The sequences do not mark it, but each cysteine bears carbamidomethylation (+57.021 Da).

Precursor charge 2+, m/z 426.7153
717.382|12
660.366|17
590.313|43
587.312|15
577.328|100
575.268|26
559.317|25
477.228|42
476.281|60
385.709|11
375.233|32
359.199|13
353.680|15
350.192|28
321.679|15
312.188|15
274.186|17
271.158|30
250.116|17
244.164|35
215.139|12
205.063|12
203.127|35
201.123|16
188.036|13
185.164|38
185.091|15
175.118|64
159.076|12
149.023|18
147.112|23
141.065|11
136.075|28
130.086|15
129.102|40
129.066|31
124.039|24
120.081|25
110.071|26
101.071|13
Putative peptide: AGM(+15.99)TTTVR (prob. 99%)
Modified residues: oxidation on M3; Formula: C33H61N11O13S; Matched intensity: 37%; Backbone bonds with an ion: 6 of 7; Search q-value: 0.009; Neutral mass: 851.416 Da; Residues whose order the peaks leave open: A1-G2
Fragment annotation:
175.118,y1
274.186,y2
375.233,y3
476.281,y4
577.328,y5
129.066,b2
559.317,y5-18
660.366,y6-64
353.680,y6-18^2
717.382,y7-64
101.071,a2

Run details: The sample was taken from Saccharomycopsis capsularis. The study asks whether the conserved tRNA-Leu(CAG) gene of Saccharomycopsis yeasts causes CUG codons to be read as leucine as well as serine, particularly in meiosis and sporulation genes. This dataset holds shotgun proteomics of sporulating Saccharomycopsis capsularis strain CBS 5064 cultures, searched for CUG-site amino acid identity. Recorded for this sample: strain: CBS 5064; material: cells; treatment: sporulation conditions; medium: YM agar; time: 24 days at 25 °C. The peptides come from proteins digested with trypsin. Fragmentation was carried out by HCD, with Q Exactive as the instrument.